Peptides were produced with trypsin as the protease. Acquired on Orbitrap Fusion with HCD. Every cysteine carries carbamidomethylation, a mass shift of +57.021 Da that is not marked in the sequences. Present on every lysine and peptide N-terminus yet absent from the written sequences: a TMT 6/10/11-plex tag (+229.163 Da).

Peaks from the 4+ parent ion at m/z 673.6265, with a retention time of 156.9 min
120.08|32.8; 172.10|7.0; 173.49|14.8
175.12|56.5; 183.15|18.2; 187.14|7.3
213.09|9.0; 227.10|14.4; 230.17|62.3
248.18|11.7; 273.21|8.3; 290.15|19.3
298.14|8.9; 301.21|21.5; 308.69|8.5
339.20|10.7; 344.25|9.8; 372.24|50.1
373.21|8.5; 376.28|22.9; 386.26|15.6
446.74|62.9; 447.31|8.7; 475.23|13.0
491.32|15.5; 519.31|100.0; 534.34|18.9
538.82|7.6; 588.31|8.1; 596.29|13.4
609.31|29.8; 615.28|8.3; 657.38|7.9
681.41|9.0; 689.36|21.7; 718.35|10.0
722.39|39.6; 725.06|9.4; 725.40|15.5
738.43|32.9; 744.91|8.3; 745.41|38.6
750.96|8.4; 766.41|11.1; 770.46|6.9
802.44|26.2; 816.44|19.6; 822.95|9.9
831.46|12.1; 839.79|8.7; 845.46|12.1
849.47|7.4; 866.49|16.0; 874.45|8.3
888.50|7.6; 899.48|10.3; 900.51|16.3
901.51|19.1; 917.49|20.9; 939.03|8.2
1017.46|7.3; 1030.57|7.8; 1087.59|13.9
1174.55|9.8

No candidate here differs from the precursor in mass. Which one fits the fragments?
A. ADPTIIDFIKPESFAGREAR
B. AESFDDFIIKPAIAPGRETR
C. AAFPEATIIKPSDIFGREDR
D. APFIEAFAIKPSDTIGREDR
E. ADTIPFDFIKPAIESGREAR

It's C: AAFPEATIIKPSDIFGREDR.

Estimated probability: 99%
Fragment matches:
120.08: immonium F
175.12: y1
227.10: PE internal
230.17: intact tag
273.21: a1
290.15: y2
298.14: PEA internal
301.21: b1
344.25: a2
372.24: b2
446.74: y7++
491.32: a3
519.31: b3
596.29: y10++
615.28: y5-NH3
657.38: KPSD internal
725.06: y17+++
725.40: y17+++ iso1
745.41: b5
750.96: b10++
766.41: y11-NH3++
816.44: b6
822.95: y12-NH3++
831.46: y12++
839.79: b19+++
874.45: y7-H2O
899.48: b7-H2O
900.51: b13++
917.49: b7
1030.57: b8
1174.55: y10-NH3